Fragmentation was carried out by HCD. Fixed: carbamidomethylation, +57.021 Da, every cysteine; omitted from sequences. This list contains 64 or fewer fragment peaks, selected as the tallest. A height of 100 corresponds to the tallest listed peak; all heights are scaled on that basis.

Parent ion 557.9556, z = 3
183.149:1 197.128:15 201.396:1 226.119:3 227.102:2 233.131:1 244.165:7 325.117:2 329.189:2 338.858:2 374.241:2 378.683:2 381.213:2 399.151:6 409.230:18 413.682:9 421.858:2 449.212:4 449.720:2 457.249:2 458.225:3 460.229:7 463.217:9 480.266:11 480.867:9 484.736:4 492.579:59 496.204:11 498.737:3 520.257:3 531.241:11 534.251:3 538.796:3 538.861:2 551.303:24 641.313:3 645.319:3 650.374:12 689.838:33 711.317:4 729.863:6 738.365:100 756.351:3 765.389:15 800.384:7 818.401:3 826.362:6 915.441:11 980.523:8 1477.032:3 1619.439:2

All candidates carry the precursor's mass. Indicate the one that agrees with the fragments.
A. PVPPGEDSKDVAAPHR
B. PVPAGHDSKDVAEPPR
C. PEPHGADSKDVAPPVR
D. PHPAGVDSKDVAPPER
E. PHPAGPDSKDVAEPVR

Answer: A (PVPPGEDSKDVAAPHR).

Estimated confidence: secure, 99%
Peak annotations: 409.230 [y3]; 480.266 [y4]; 551.303 [y5]; 650.374 [y6]; 980.523 [y9]; 641.313 [y12^2]; 689.838 [y13^2]; 460.229 [y13^3]; 738.365 [y14^2]; 492.579 [y14^3]; 197.128 [b2]; 399.151 [internal PGED]; 496.204 [internal PPGED]